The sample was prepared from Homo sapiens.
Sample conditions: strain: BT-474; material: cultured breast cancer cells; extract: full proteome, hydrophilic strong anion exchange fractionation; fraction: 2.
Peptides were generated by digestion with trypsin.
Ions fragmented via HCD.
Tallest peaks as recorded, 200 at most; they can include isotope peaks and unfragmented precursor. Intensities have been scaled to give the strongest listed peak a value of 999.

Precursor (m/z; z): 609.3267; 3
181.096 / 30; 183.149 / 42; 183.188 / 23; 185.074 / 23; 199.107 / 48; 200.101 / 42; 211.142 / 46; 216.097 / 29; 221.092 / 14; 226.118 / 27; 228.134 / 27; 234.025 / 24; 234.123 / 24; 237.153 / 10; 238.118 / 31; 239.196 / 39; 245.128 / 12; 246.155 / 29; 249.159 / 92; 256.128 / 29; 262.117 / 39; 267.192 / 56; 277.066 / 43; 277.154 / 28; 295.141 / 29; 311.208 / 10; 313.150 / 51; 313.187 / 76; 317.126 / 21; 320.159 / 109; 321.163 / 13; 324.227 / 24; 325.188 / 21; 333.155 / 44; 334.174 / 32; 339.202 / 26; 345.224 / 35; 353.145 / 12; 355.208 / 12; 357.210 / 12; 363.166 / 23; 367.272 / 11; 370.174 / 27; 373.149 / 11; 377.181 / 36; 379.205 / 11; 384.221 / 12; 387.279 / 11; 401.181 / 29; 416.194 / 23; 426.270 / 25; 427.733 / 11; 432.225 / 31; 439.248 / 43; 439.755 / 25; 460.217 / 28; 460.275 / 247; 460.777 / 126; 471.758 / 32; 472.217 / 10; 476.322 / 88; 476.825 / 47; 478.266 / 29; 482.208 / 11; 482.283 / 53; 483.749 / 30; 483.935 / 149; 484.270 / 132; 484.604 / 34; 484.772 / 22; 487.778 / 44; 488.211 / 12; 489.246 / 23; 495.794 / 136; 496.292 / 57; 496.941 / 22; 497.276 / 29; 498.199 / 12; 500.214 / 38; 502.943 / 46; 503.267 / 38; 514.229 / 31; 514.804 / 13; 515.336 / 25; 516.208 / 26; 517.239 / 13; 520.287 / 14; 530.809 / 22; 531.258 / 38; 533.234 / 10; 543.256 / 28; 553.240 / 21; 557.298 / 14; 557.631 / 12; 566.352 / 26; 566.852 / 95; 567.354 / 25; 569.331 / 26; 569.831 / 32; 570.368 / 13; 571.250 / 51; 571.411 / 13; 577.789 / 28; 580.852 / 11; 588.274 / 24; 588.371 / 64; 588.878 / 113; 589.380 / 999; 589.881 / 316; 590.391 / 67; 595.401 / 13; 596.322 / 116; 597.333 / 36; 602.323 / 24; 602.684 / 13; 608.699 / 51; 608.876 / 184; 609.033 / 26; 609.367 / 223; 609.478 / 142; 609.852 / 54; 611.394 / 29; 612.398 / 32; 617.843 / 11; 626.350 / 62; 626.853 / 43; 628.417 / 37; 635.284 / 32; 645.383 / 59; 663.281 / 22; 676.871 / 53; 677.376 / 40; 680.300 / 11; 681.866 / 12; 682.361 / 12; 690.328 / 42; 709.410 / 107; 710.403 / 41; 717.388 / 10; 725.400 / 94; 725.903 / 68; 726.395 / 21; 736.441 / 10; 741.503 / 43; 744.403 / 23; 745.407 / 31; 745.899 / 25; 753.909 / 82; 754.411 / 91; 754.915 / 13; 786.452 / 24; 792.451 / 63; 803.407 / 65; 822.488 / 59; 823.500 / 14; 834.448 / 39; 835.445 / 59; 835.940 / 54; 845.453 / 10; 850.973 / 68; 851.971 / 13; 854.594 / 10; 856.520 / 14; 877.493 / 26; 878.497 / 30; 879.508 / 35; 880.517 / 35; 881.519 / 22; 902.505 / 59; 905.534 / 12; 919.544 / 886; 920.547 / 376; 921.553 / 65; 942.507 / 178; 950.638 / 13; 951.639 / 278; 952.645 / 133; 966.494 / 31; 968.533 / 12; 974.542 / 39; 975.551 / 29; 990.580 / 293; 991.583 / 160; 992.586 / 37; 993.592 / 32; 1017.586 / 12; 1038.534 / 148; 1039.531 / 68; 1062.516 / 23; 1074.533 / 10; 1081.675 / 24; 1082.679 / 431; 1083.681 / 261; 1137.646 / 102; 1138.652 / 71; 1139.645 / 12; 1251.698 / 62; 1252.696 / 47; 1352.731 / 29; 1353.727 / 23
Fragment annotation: int(GPT-H2O) at 238.12, y2 at 246.16, int(GPT) at 256.13, int(PTN-H2O) at 295.14, int(PTN) at 313.15, b2 at 320.16, b2 M+1 at 321.16, int(PII) at 324.23, int(NFA) at 333.16, y3 at 345.22, y6++ at 355.21, int(TNF) at 363.17, int(GPTN) at 370.17, b3 at 377.18, int(PTNF) at 460.22, y8++ at 460.28, y8++ M+1 at 460.78, y4 at 482.28, y13+++ at 483.94, y13+++ M+1 at 484.27, y13+++ M+2 at 484.60, y9++ at 495.79, y9++ M+1 at 496.29, y14+++ at 502.94, int(PTNFA) at 531.26, y15+++ at 557.30, y15+++ M+1 at 557.63, y10++ at 569.33, y10++ M+1 at 569.83, y5 at 596.32, y11-NH3++ at 617.84, y11++ at 626.35, y11++ M+1 at 626.85, y12++ at 676.87, y12++ M+1 at 677.38, y6 at 709.41, y13++ at 725.40, y13++ M+1 at 725.90, y14++ at 753.91, y14++ M+1 at 754.41, y14++ M+2 at 754.92, y7 at 822.49, y15++ at 835.45, y15++ M+1 at 835.94, y8 at 919.54, y8 M+1 at 920.55, y8 M+2 at 921.55, y9 at 990.58, y9 M+1 at 991.58, y9 M+2 at 992.59, y9 M+3 at 993.59, y10 at 1137.65, y10 M+1 at 1138.65, y11 at 1251.70, y11 M+1 at 1252.70, y12 at 1352.73, y12 M+1 at 1353.73
Likeliest peptide: [+43.0058]-LYGPTNFAPIINHVAR
Reliability: very high
Also possible: -
PTMs: carbamylation on the N-terminus | Theoretical neutral mass: 1824.9635 Da | Bonds covered: 14 of 15 | Protein match: Copine-1 (CPNE1, Q99829) | Protein's organism: Homo sapiens | Precursor neutral mass: 1824.958 Da | Order not shown by the fragments: A15-R16